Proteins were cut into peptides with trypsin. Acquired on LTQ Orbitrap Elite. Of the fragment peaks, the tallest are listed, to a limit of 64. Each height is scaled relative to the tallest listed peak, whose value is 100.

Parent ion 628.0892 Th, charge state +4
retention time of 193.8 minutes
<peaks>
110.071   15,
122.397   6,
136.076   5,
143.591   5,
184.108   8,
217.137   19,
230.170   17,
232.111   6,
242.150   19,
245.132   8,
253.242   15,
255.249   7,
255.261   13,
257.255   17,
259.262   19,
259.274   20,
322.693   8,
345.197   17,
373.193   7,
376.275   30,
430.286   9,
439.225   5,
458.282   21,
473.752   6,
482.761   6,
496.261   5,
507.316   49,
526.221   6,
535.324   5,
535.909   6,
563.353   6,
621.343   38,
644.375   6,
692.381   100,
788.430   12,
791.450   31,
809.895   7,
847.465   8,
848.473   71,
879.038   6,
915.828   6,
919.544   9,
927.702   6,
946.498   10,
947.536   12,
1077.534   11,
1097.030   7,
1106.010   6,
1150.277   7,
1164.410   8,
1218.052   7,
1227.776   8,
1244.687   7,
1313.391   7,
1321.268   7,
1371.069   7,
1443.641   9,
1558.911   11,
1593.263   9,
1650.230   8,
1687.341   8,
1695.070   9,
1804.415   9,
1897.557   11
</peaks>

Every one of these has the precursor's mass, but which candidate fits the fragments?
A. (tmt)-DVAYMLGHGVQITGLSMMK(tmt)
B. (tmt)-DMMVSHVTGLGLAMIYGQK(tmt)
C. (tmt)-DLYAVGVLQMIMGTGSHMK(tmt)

(tmt)-DLYAVGVLQMIMGTGSHMK(tmt) (C).

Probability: 99%
Fragment assignments: imm(H) at 110.071, imm(Y) at 136.076, internal MI-CO at 217.137, whole tag at 230.170, internal LQ at 242.150, internal MI at 245.132, y3++ at 322.693, b1 at 345.197, internal LQM at 373.193, y1 at 376.275, a2 at 430.286, b2 at 458.282, y7++ at 473.752, y2 at 507.316, b3 at 621.343, y3 at 644.375, b4 at 692.381, y5 at 788.430, b5 at 791.450, b6 at 848.473, a7 at 919.544, y7 at 946.498, b7 at 947.536, y8 at 1077.534